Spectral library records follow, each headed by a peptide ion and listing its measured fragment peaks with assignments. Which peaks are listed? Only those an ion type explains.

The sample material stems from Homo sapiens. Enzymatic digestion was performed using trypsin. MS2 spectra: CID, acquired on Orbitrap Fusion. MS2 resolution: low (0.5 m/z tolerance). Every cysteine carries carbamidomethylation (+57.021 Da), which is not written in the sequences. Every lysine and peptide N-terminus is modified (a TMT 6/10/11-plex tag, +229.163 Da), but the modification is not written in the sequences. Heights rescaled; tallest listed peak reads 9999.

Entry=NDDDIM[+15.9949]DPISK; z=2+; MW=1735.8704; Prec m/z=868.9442
1064.36 <7755> b7
859.89 <4647> parent-H2O^2+
802.32 <1134> b5
689.26 <2179> b4
674.37 <1104> y4 iso1
673.43 <9999> y4
575.14 <380> b3 iso1
574.28 <1391> b3
463.34 <705> y2
459.26 <866> b2
376.27 <777> y1
Assignment confidence: 0.99